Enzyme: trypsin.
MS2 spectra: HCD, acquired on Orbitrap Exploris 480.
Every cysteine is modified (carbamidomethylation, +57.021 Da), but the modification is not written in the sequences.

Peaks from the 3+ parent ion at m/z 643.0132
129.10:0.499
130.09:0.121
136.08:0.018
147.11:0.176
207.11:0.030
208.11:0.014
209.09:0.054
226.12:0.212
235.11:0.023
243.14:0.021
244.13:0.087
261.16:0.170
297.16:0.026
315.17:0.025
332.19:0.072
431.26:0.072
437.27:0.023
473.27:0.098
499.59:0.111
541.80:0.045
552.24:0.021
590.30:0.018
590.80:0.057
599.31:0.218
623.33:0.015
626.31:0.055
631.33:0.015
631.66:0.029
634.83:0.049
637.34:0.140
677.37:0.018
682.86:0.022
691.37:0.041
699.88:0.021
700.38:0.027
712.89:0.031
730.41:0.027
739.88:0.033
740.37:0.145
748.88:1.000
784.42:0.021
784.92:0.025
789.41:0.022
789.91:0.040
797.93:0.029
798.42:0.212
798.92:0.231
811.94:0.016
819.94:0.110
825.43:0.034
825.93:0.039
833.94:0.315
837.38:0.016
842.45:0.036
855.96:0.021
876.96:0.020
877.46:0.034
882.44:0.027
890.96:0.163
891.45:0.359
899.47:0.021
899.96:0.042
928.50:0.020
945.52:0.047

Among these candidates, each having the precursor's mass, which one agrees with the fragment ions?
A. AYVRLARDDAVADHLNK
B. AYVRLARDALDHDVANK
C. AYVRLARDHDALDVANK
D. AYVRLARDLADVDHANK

AYVRLARDHDALDVANK, candidate C. b and y ions that find a matching peak: 9 for A, 13 for B, 17 for C and 10 for D.

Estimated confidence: 0.90
Annotation:
b13++	748.88
y1-H2O	129.10
b15++	833.94
b14++ M+1	798.92
b10++	599.31
b14++	798.42
y1	147.11
y2	261.16
b16++	890.96
b13-NH3++	740.37
p-NH3+++	637.34
y1-NH3	130.09
b8++	473.27
y2-NH3	244.13
y4	431.26
y3	332.19
b10-NH3++	590.80
b11-NH3++	626.31
b11++	634.83
b8	945.52
b9++	541.80
b12++	691.37
b14-NH3++	789.91
b15-NH3++ M+1	825.93
b15-NH3++	825.43
b13-H2O++	739.88
a2	207.11
b16-NH3++	882.44
y7	730.41
y3-NH3	315.17
b2	235.11
b14-H2O++	789.41
b12-NH3++	682.86
y2-H2O	243.14
y16++	928.50
b10-H2O++	590.30
immonium Y	136.08